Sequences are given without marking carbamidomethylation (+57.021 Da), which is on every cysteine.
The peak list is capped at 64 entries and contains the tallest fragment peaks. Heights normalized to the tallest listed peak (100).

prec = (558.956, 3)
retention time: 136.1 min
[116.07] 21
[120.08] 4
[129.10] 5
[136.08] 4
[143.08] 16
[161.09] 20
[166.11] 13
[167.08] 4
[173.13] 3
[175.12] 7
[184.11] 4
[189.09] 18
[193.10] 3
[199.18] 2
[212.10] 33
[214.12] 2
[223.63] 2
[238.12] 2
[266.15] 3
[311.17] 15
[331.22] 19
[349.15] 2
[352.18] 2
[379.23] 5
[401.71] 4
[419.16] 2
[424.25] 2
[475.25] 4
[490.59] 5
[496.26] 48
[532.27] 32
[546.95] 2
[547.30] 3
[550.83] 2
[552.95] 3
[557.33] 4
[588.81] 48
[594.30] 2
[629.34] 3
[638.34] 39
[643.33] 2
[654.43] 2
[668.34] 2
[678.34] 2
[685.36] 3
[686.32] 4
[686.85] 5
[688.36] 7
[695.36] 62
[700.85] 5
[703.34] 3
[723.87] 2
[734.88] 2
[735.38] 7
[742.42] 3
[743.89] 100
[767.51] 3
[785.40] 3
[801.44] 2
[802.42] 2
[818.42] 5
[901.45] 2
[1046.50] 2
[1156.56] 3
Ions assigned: 175.12 y1+ | 331.22 y2+ | 166.11 y2++ | 223.63 y3++ | 703.34 y6+ | 352.18 y6++ | 802.42 y7+ | 401.71 y7++ | 475.25 y8++ | 532.27 y9++ | 588.81 y10++ | 638.34 y11++ | 695.36 y12++ | 743.89 y13++ | 496.26 y13+++ | 189.09 b2+ | 686.32 y6-NH3+ | 1046.50 y9-NH3+ | 629.34 y11-H2O++ | 686.85 y12-NH3++ | 734.88 y13-H2O++ | 735.38 y13-NH3++ | 161.09 a2+ | 552.95 precursor-H2O+++ | 184.11 internal PN-CO | 212.10 internal PN | 214.12 internal NV | 311.17 internal PNV | 424.25 internal PNVI | 120.08 immonium F
Proposed sequence: STPNVINFVGAEDRR
Match confidence: high, 99%
Calculated monoisotopic mass: 1673.8485 Da | Matched intensity: 79% | Neutral mass: 1673.846 Da | Stretches of unproven order: S1-T2, G10-E12

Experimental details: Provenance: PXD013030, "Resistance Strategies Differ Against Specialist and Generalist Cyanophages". Conditions of this sample: organism: Synechococcus; treatment: cyanophage infection. The protease here was trypsin. These are HCD spectra acquired on Q Exactive.